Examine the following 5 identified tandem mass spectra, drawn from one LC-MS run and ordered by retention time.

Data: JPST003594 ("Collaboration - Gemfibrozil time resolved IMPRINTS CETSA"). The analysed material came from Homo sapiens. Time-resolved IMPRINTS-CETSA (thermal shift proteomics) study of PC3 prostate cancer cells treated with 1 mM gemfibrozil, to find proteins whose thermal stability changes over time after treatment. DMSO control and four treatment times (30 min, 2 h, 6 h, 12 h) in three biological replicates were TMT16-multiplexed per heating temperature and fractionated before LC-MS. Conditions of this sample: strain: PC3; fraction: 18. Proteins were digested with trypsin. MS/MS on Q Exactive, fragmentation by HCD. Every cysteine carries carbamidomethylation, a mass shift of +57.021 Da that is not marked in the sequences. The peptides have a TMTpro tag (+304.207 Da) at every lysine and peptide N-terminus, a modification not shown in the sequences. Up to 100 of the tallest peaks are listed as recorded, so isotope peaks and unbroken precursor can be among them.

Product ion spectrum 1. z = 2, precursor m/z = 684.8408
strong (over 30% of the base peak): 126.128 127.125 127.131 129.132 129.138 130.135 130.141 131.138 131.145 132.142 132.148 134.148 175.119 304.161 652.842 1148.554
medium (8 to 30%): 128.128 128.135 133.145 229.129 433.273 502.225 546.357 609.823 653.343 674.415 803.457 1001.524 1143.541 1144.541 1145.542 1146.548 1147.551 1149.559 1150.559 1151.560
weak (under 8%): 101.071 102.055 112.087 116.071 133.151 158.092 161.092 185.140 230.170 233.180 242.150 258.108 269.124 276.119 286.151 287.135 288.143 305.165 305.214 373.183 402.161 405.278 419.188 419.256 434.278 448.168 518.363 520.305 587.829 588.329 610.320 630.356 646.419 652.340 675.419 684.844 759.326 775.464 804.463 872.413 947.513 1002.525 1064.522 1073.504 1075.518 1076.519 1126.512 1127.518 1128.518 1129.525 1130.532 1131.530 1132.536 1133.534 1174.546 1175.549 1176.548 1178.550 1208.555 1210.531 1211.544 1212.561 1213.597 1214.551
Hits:
  QLQEM[Oxidation]DER - 99%
Annotation: [(304.161, "y2"), (130.141, "reporter ion"), (652.842, "prec-64^2"), (131.145, "reporter ion"), (126.128, "reporter ion"), (132.142, "reporter ion"), (130.135, "reporter ion"), (129.138, "reporter ion"), (127.131, "reporter ion"), (131.138, "reporter ion"), (132.148, "reporter ion"), (129.132, "reporter ion"), (127.125, "reporter ion"), (134.148, "reporter ion"), (175.119, "y1"), (433.273, "b1"), (653.343, "prec-64^2+i"), (546.357, "b2"), (128.128, "reporter ion"), (674.415, "b3"), (128.135, "reporter ion"), (1001.524, "b6-64"), (133.145, "reporter ion"), (803.457, "b4"), (502.225, "y4-64"), (133.151, "reporter ion"), (287.135, "y2-17"), (305.165, "y2+i"), (872.413, "y7-64"), (775.464, "a4"), (158.092, "y1-17"), (684.844, "prec^2"), (305.214, "tag ion"), (405.278, "a1"), (419.188, "y3"), (112.087, "imm(R-17)"), (286.151, "y2-18"), (1002.525, "b6-64+i"), (518.363, "a2"), (646.419, "a3"), (102.055, "imm(E)"), (759.326, "y6-64"), (101.071, "imm(Q)"), (434.278, "b1+i"), (402.161, "y3-17"), (804.463, "b4+i"), (675.419, "b3+i")]

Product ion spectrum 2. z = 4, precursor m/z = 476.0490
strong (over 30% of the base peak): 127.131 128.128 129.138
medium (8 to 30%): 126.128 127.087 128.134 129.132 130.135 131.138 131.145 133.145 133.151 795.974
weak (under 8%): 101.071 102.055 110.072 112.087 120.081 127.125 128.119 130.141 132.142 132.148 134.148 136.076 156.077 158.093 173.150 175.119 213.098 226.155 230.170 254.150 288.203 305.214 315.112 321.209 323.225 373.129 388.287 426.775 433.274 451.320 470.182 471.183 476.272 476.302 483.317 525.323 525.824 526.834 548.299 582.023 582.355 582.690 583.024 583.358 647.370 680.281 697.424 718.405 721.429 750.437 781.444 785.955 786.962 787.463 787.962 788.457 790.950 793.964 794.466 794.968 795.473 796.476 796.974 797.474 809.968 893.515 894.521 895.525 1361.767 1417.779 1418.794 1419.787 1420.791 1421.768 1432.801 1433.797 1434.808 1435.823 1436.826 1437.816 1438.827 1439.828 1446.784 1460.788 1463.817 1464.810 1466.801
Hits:
  KDISQNKR - 90%
Annotation: [(128.128, "reporter ion"), (127.131, "reporter ion"), (129.138, "reporter ion"), (128.134, "reporter ion"), (126.128, "reporter ion"), (129.132, "reporter ion"), (133.145, "reporter ion"), (130.135, "reporter ion"), (133.151, "reporter ion"), (131.145, "reporter ion"), (131.138, "reporter ion"), (132.148, "reporter ion"), (130.141, "reporter ion"), (127.125, "reporter ion"), (175.119, "y1"), (132.142, "reporter ion"), (134.148, "reporter ion"), (305.214, "tag ion"), (426.775, "b2^2"), (525.323, "y6^2"), (582.355, "b5-17^2"), (525.824, "y6^2+i"), (158.093, "y1-17"), (483.317, "b3^2"), (101.071, "imm(Q)"), (112.087, "imm(R-17)"), (526.834, "b4^2")]

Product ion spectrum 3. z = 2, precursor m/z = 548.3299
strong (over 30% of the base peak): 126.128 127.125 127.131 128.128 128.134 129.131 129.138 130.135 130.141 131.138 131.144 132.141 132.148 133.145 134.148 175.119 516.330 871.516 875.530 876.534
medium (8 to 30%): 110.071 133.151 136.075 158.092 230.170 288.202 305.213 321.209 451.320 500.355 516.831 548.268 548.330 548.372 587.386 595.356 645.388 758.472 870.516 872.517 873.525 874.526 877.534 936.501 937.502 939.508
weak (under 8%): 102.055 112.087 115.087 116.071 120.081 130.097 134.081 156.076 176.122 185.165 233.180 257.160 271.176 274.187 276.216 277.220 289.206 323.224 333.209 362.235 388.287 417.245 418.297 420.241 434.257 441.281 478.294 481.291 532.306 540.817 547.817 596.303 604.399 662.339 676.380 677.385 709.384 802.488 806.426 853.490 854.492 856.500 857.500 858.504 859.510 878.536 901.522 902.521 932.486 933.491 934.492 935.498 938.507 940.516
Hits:
  GM[Oxidation]SLLVR - 90%
Annotation: [(134.148, "reporter ion"), (131.138, "reporter ion"), (129.131, "reporter ion"), (127.125, "reporter ion"), (129.138, "reporter ion"), (130.141, "reporter ion"), (132.141, "reporter ion"), (132.148, "reporter ion"), (516.330, "prec-64^2"), (128.128, "reporter ion"), (131.144, "reporter ion"), (130.135, "reporter ion"), (126.128, "reporter ion"), (127.131, "reporter ion"), (175.119, "y1"), (128.134, "reporter ion"), (133.145, "reporter ion"), (133.151, "reporter ion"), (516.831, "prec-64^2+i"), (158.092, "y1-17"), (645.388, "b4-64"), (500.355, "y4"), (305.213, "tag ion"), (587.386, "y5"), (758.472, "b5-64"), (548.330, "prec^2"), (596.303, "b3"), (112.087, "imm(R-17)"), (257.160, "y2-17"), (532.306, "b3-64"), (176.122, "y1+i"), (709.384, "b4"), (362.235, "b1"), (274.187, "y2")]

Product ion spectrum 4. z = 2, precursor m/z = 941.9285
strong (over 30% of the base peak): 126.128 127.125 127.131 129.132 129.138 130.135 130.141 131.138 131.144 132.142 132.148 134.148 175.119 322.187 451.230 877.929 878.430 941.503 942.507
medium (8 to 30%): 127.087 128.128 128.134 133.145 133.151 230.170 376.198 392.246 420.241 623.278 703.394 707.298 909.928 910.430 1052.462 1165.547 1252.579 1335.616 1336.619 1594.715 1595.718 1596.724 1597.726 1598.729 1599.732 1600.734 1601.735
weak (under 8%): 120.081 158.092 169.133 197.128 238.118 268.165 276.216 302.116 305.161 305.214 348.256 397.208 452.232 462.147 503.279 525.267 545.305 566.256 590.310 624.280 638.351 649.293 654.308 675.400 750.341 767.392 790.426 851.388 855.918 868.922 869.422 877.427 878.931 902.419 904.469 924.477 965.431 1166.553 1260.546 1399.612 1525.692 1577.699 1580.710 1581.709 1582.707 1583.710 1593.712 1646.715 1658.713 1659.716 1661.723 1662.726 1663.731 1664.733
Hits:
  DM[Oxidation]SISNTTM[Oxidation]DEFR - 99%
Annotation: [(130.135, "reporter ion"), (130.141, "reporter ion"), (126.128, "reporter ion"), (131.144, "reporter ion"), (129.138, "reporter ion"), (127.131, "reporter ion"), (132.142, "reporter ion"), (131.138, "reporter ion"), (132.148, "reporter ion"), (129.132, "reporter ion"), (127.125, "reporter ion"), (451.230, "y3"), (322.187, "y2"), (175.119, "y1"), (134.148, "reporter ion"), (420.241, "b1"), (909.928, "prec-64^2"), (392.246, "a1"), (910.430, "prec-64^2+i"), (128.134, "reporter ion"), (128.128, "reporter ion"), (133.151, "reporter ion"), (133.145, "reporter ion"), (703.394, "b4-64"), (1252.579, "y11-64"), (1165.547, "y10-64"), (1052.462, "y9-64"), (158.092, "y1-17"), (767.392, "b4"), (590.310, "b3-64"), (566.256, "y4"), (305.161, "y2-17"), (120.081, "imm(F)"), (305.214, "tag ion"), (654.308, "b3"), (452.232, "y3+i"), (750.341, "y6-64"), (851.388, "y7-64"), (1399.612, "y12-64"), (965.431, "y8-64"), (503.279, "b2-64"), (649.293, "y5-64"), (790.426, "b5-64"), (1166.553, "y10-64+i"), (904.469, "b6-64")]

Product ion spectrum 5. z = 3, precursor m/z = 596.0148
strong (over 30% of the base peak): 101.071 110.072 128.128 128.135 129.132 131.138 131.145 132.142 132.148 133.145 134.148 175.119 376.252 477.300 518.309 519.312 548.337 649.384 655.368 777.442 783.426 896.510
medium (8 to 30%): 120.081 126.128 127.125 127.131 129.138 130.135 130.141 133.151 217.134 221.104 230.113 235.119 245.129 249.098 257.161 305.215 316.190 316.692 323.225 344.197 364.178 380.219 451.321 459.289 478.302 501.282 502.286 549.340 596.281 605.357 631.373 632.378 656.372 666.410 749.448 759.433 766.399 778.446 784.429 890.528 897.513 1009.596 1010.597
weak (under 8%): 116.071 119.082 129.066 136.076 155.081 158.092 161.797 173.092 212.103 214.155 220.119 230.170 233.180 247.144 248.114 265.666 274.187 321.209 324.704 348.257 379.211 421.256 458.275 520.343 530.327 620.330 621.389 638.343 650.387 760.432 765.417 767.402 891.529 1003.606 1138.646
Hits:
  ATATQLLQHPFVR - 99%
Annotation: [(518.309, "y4"), (110.072, "imm(H)"), (548.337, "b3"), (777.442, "b5"), (477.300, "b2"), (129.132, "reporter ion"), (175.119, "y1"), (134.148, "reporter ion"), (101.071, "imm(Q)"), (128.135, "reporter ion"), (783.426, "y6"), (649.384, "b4"), (655.368, "y5"), (376.252, "b1"), (131.145, "reporter ion"), (132.142, "reporter ion"), (128.128, "reporter ion"), (519.312, "y4+i"), (896.510, "y7"), (131.138, "reporter ion"), (132.148, "reporter ion"), (133.145, "reporter ion"), (130.135, "reporter ion"), (631.373, "b4-18"), (130.141, "reporter ion"), (127.131, "reporter ion"), (126.128, "reporter ion"), (127.125, "reporter ion"), (245.129, "int. PF"), (890.528, "b6"), (129.138, "reporter ion"), (501.282, "y4-17"), (133.151, "reporter ion"), (897.513, "y7+i"), (778.446, "b5+i"), (656.372, "y5+i"), (784.429, "y6+i"), (549.340, "b3+i"), (217.134, "int. PF-28"), (766.399, "y6-17"), (235.119, "int. HP"), (1009.596, "y8"), (1010.597, "y8+i"), (120.081, "imm(F)"), (257.161, "y2-17"), (759.433, "b5-18"), (230.113, "int. TQ"), (459.289, "b2-18"), (344.197, "int. PFV"), (502.286, "y4-17+i"), (305.215, "tag ion"), (632.378, "b4-18+i"), (749.448, "a5"), (478.302, "b2+i"), (650.387, "b4+i"), (155.081, "int. TA-18"), (891.529, "b6+i"), (767.402, "y6-17+i"), (530.327, "b3-18"), (379.211, "int. LQH"), (158.092, "y1-17"), (173.092, "int. TA"), (274.187, "y2"), (421.256, "y3"), (1003.606, "b7"), (520.343, "a3"), (638.343, "y5-17"), (212.103, "int. TQ-18"), (621.389, "a4"), (348.257, "a1"), (247.144, "int. FV"), (760.432, "b5-18+i")]